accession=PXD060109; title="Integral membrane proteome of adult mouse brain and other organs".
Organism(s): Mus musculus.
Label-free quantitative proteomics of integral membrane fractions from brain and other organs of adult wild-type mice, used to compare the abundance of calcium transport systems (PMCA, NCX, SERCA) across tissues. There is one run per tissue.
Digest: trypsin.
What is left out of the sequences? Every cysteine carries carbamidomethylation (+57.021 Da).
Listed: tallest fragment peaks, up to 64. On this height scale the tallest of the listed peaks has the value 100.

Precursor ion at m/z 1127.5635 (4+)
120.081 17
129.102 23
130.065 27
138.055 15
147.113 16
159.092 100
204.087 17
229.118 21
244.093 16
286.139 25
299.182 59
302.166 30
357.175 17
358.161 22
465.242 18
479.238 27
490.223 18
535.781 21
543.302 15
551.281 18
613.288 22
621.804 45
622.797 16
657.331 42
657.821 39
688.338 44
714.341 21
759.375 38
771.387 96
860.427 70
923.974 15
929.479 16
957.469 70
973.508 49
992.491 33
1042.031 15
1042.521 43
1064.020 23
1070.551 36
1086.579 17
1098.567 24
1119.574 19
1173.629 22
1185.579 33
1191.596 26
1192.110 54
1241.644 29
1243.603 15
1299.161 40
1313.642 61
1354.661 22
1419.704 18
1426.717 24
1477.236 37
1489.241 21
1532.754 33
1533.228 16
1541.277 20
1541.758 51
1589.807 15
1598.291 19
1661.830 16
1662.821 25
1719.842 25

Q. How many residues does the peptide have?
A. Peptide length = 39 residues.

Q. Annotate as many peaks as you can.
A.
mz,ion
147.113,y1
551.281,y4
688.338,y5
759.375,y6
860.427,y7
973.508,y8
1086.579,y9
1173.629,y10
923.974,y16(2+)
992.491,y17(2+)
1042.031,y18(2+)
1098.567,y19(2+)
1191.596,y20(2+)
1541.277,y26(2+)
1661.830,y29(2+)
299.182,b3
543.302,b5
771.387,b7
957.469,b8
479.238,b8(2+)
1070.551,b9
535.781,b9(2+)
1185.579,b10
621.804,b11(2+)
1313.642,b12
657.331,b12(2+)
1426.717,b13
129.102,y1-18
1532.754,y26-17(2+)
613.288,b11-17(2+)
929.479,a8
229.118,LD internal
244.093,QD internal
286.139,LDG internal
357.175,DLQ internal
358.161,IED internal
120.081,Imm-F
159.092,Imm-W

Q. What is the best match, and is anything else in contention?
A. RAAPFNNWLDGAIEDLQDVWLVHSVEETQSLLTAHEQFK - 0.99